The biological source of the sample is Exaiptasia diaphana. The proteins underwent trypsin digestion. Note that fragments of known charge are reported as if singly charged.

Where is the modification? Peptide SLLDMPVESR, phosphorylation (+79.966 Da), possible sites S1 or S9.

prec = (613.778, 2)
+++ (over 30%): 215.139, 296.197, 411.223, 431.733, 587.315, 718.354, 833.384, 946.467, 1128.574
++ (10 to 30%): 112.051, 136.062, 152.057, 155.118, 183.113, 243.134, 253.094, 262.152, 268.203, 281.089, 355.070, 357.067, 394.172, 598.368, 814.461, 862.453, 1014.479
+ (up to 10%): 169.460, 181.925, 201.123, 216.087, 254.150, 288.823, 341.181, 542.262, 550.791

The modification is placed on S1, which gives S(+79.97)LLDMPVESR. The ions y5 at 587.315, y6 at 718.354 and y7 at 833.384 fit S1 and not S9.

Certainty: confident, 99%
What each peak is:
183.113 → b2-98
253.094 → a2
262.152 → y2
281.089 → b2
296.197 → b3-98
394.172 → b3
411.223 → b4-98
542.262 → b5-98
587.315 → y5
718.354 → y6
833.384 → y7
946.467 → y8